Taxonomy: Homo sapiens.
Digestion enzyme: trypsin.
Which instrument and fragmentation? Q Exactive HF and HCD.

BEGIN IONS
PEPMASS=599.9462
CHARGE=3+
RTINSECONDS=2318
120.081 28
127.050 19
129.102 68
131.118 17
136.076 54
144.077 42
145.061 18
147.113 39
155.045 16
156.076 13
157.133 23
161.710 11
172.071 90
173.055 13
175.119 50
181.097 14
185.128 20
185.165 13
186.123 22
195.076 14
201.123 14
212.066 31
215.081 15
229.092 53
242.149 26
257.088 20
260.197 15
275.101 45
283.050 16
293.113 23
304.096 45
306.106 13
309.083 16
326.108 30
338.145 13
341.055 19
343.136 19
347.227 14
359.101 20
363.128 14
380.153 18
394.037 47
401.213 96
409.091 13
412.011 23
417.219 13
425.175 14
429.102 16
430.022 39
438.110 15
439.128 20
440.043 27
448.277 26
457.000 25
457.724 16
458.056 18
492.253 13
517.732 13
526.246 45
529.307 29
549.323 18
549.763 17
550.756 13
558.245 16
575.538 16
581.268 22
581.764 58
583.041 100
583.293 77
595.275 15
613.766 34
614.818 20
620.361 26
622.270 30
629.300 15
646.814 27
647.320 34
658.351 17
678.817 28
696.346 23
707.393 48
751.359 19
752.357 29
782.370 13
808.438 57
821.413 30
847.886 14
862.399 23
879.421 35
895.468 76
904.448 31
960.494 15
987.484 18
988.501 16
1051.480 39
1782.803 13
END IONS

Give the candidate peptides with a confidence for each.
* NGGNVLQM[Oxidation]M[Oxidation]YEKPER (confident)

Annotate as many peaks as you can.
y1 at 175.12, y3 at 401.21, y4 at 529.31, y5 at 658.35, y6 at 821.41, y8++ at 558.25, y9++ at 622.27, y10++ at 678.82, b2 at 172.07, b3 at 229.09, b4 at 343.14, y7-CH4SO at 904.45, y8-CH4SO at 1051.48, y8-CH4SO++ at 526.25, y9-NH3++ at 613.77, y10-CH4SO++ at 646.81, b2-NH3 at 155.05, b3-NH3 at 212.07, b4-NH3 at 326.11, b5-NH3 at 425.18, a2 at 144.08, immonium Y at 136.08, y10-CH4SO++ isotope at 647.32

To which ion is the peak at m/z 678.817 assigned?
That peak, m/z 678.817, is y10++: the last 10 residues (LQMMYEKPER), charge 2+.

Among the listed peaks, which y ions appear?
y1, y3, y4, y5, y6, y8, y9 and y10.